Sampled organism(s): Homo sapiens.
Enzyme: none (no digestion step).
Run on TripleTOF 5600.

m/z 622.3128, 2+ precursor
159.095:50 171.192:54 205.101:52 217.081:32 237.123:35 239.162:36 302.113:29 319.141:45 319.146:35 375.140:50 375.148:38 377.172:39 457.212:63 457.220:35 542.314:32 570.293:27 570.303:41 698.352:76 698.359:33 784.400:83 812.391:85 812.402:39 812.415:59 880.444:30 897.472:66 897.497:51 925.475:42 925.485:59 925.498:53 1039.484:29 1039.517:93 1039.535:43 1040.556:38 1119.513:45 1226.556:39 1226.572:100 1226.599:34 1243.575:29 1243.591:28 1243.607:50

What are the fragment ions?
205.101: y1+, 319.141: y2+, 457.212: b4+, 570.303: b5+, 698.359: b6+, 812.402: b7+, 925.485: b8+, 1039.535: b9+, 302.113: y2-NH3+, 897.497: a8+

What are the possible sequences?
REGNLQNLNW [99%]

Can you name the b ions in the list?
b4, b5, b6, b7, b8 and b9.

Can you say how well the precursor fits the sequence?
The calculated m/z equals 622.3125; accordingly, the error equals +0.4 ppm.